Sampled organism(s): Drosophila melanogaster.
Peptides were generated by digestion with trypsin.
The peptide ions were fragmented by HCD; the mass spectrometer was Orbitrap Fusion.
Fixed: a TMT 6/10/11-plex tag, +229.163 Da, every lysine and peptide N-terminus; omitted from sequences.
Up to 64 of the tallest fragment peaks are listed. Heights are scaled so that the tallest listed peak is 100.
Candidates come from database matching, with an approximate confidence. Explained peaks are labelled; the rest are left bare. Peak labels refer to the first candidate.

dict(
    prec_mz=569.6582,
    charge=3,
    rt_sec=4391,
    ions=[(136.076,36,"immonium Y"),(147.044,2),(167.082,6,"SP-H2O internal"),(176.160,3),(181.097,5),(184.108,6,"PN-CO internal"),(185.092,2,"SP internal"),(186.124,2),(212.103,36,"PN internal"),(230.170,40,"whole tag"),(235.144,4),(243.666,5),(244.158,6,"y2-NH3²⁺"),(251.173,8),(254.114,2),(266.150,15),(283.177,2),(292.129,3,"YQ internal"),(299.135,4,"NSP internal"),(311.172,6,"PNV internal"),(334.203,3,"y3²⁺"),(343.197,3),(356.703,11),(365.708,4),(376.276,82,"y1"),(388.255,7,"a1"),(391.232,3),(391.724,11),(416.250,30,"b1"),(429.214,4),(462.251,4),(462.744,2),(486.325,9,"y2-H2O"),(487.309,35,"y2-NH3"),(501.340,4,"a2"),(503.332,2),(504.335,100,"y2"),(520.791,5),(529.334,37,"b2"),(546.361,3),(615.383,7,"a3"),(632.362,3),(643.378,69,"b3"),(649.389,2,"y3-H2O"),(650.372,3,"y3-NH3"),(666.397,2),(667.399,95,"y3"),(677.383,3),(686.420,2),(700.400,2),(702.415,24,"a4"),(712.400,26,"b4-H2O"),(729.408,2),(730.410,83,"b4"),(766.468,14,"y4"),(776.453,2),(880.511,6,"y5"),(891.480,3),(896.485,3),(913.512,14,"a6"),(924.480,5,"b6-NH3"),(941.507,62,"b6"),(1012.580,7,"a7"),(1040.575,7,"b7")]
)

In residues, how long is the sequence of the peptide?
Number of residues: 10.

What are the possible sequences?
WLNSPNVYQK
Reliability: 99%

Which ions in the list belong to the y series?
y1, y2, y3, y4 and y5.

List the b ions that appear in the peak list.
b1, b2, b3, b4, b6 and b7.

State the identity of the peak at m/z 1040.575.
The peak at m/z 1040.575 belongs to b7, i.e. the first 7 residues (WLNSPNV), charge 1+.